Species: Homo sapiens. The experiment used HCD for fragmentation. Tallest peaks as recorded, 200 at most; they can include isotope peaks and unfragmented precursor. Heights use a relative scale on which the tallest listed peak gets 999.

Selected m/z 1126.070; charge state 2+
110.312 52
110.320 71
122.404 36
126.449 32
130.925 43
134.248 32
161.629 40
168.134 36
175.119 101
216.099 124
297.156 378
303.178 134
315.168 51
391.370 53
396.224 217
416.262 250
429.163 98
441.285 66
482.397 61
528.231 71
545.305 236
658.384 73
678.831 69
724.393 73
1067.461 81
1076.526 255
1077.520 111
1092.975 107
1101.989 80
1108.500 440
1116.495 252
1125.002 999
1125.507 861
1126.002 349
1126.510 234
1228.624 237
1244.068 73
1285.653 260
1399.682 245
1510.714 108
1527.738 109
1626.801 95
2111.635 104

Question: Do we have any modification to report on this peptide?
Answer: No reportable modification.

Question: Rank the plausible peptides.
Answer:
1. SQLPAQVQNGPSQEELEIQR	99%

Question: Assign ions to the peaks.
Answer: y1 (175.12); y2 (303.18); y3 (416.26); y4 (545.31); y5 (658.38); y10 (1228.62); y11 (1285.65); y12 (1399.68); y13 (1527.74); y14 (1626.80); b2 (216.10); b7 (724.39); y13-NH3 (1510.71); int(PAQ) (297.16); int(PAQV) (396.22)

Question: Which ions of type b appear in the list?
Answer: b2 and b7.